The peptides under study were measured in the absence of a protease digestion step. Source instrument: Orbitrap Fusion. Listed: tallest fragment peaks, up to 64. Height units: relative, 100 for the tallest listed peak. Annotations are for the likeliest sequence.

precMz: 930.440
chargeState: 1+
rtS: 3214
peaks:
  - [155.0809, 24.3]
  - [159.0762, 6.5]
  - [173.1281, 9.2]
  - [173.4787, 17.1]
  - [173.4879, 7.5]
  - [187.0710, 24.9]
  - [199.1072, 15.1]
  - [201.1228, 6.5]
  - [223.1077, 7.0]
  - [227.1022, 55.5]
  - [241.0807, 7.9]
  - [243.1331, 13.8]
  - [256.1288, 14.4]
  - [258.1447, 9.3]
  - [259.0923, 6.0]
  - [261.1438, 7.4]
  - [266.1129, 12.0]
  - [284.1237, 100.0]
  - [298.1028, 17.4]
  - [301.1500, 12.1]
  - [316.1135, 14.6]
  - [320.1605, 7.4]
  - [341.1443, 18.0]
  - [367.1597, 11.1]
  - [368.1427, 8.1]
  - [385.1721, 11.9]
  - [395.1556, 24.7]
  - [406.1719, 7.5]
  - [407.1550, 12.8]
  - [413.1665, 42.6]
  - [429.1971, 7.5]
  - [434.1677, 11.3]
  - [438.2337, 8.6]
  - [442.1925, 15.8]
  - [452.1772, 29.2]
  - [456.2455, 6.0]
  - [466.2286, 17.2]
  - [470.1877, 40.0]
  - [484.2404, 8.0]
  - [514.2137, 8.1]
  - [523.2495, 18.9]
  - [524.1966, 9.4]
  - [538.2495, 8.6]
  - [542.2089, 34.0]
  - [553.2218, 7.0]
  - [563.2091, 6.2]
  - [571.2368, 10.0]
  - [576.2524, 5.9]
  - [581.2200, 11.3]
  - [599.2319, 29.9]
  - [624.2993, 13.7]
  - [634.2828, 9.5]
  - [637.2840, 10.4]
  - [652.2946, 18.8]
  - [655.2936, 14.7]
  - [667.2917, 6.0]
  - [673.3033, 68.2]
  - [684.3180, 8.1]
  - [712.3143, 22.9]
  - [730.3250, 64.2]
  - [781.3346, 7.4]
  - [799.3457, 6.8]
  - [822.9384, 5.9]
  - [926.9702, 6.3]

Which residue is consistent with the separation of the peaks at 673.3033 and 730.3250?
gap=57.0217; residue=glycine (G); residue mass=57.0215

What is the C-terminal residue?
L/I (leucine or isoleucine).

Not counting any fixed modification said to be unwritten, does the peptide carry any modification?
The answer is no.

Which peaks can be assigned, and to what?
173.13 = a2, 201.12 = b2, 243.13 = y2-H2O, 258.14 = b3, 261.14 = y2, 266.11 = int. GPE-H2O, 284.12 = int. GPE, 298.10 = int. EGE-H2O, 316.11 = int. EGE, 341.14 = int. GPEG, 413.17 = int. PEGE, 429.20 = y4-H2O, 456.25 = a5, 466.23 = b5-H2O, 484.24 = b5, 523.25 = b6-H2O, 542.21 = int. PEGEE, 576.25 = y5, 652.29 = b7-H2O, 655.29 = y6-H2O, 673.30 = y6, 712.31 = y7-H2O, 730.33 = y7, 781.33 = b8-H2O, 799.35 = b8

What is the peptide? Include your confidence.
SLGPEGEEL (almost certain, 99%)

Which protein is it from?
Calcineurin-binding protein cabin-1 (CABIN1, Q9Y6J0), residues 2010 to 2018.

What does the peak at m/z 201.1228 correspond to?
The ion at m/z 201.1228 is b2, corresponding to the first 2 residues (SL), charge 1+.